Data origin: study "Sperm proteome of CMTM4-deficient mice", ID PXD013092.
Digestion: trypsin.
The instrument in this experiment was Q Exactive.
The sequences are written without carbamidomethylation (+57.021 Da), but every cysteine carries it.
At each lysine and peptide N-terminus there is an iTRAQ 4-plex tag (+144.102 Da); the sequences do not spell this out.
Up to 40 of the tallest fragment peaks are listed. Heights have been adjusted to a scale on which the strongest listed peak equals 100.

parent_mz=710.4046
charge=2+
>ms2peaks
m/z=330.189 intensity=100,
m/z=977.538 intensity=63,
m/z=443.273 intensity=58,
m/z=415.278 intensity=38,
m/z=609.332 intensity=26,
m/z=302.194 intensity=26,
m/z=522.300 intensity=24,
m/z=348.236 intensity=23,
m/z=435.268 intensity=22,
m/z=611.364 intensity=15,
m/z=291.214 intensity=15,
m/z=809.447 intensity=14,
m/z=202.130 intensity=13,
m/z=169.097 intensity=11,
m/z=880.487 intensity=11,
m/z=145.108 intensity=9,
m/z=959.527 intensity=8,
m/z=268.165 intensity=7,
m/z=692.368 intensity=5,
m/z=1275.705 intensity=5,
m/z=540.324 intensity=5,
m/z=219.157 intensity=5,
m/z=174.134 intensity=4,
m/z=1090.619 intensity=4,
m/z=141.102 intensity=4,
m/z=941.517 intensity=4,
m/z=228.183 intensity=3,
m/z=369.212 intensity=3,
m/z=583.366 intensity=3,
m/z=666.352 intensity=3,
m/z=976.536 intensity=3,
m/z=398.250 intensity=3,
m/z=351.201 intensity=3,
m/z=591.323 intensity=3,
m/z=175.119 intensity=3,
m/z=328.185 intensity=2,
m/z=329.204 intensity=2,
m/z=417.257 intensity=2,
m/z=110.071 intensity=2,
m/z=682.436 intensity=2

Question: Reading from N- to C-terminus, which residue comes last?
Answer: Lysine, K.

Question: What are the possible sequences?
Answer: GQLPAVTSSSGK (high)

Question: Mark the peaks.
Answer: b2 330.189, y9 977.538, b3 443.273, a3 415.278, y5 609.332, a2 302.194, y4 522.300, y2 348.236, y3 435.268, b5 611.364, y1 291.214, y7 809.447, b1 202.130, internal PA 169.097, y8 880.487, tag ion 145.108, y9-H2O 959.527, internal PAV 268.165, y6-H2O 692.368, b4 540.324, a1 174.134, y10 1090.619, internal PA-CO 141.102, internal PAVT 369.212, a5 583.366, y5-H2O 591.323, y3-H2O 417.257

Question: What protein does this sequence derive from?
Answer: Transmembrane protein 89 (Tmem89, Q9DA04), residues 107 to 118.

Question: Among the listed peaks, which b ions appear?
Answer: b1, b2, b3, b4 and b5.

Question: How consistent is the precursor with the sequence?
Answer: Theory gives m/z 710.4059; the error is then -1.9 ppm.